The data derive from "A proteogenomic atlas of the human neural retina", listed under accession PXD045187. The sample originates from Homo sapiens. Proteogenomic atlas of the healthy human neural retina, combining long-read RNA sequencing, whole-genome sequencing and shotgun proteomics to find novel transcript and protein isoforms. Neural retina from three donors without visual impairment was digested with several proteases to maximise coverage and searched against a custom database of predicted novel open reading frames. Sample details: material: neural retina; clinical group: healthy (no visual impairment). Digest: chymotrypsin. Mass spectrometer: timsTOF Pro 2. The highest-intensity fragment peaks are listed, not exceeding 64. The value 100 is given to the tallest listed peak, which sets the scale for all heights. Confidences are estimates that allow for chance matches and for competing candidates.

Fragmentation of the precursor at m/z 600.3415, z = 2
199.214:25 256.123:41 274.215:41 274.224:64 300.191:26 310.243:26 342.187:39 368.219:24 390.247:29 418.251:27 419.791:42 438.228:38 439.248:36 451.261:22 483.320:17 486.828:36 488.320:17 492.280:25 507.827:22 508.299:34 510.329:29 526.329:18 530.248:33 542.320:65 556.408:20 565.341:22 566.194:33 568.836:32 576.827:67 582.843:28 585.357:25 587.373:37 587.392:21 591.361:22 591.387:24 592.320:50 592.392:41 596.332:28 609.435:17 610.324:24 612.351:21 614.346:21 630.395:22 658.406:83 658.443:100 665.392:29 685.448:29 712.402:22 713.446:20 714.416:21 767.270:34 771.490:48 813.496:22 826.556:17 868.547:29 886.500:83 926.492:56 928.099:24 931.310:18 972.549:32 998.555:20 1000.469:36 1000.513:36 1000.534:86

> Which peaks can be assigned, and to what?
y9-NH3(2+) = 492.280 | y5 = 587.373 | y6 = 658.406 | b7 = 712.402 | y7 = 771.490 | y8 = 886.500 | b9 = 926.492 | y9 = 1000.534

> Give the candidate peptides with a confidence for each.
- AKNDLAVVDVR: confident

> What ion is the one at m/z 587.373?
At m/z 587.373 the ion is y5, which denotes the last 5 residues (VVDVR), charge 1+.

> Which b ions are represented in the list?
b7 and b9.

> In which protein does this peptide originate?
Nucleolin (NCL, P19338), residues 332 to 342.

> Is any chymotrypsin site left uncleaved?
The peptide has 1, after L5.